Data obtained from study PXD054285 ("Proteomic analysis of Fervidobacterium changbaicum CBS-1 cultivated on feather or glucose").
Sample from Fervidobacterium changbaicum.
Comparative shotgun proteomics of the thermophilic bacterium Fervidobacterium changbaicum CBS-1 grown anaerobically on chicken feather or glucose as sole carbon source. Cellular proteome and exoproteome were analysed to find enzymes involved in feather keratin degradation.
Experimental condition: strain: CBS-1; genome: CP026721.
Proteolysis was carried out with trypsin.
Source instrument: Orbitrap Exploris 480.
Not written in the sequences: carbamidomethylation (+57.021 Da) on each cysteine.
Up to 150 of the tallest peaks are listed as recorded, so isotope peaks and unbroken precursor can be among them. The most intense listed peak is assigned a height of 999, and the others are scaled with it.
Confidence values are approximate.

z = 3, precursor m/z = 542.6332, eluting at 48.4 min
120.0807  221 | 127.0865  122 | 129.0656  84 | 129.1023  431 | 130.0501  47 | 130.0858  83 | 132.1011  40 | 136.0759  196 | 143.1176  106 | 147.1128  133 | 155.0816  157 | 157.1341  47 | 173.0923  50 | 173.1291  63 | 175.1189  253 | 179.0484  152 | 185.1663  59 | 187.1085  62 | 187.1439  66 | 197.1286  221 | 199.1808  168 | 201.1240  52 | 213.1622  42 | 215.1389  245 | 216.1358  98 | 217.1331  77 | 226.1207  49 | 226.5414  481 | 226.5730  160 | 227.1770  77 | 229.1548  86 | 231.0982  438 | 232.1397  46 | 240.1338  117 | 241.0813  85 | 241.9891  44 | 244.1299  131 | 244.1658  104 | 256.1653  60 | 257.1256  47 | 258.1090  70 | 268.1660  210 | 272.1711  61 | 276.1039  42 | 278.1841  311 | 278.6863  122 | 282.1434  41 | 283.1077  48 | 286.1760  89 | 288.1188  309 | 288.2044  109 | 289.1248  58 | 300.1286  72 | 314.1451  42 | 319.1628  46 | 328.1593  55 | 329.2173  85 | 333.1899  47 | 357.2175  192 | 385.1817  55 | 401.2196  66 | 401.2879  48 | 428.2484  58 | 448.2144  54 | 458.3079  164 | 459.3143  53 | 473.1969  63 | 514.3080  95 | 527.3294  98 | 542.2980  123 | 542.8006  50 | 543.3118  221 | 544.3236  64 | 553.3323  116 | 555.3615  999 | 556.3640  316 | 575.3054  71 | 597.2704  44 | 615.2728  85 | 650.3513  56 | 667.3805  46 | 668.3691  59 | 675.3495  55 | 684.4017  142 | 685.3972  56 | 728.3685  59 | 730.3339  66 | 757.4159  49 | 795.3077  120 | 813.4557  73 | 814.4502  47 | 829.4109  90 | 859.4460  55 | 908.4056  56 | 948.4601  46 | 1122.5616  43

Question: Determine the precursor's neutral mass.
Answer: (m/z − 1.00728) × 3 = 1624.878 Da.

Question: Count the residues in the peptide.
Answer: A total of 14 residues.

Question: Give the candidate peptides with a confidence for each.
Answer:
#1 ELSKLNEQEPGILR - confident

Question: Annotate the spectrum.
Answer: 175.12 is y1 | 215.14 is a2 | 268.17 is int(PGI) | 278.18 is y5^2 | 278.69 is y5^2+i | 286.18 is b5^2 | 288.20 is y2 | 329.22 is int(LSK) | 401.29 is y3 | 458.31 is y4 | 459.31 is y4+i | 553.33 is b5-H2O | 555.36 is y5 | 556.36 is y5+i | 667.38 is b6-H2O | 684.40 is y6

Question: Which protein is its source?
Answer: tRNA dimethylallyltransferase (miaA, A0ABX5QUL1), residues 125 to 138.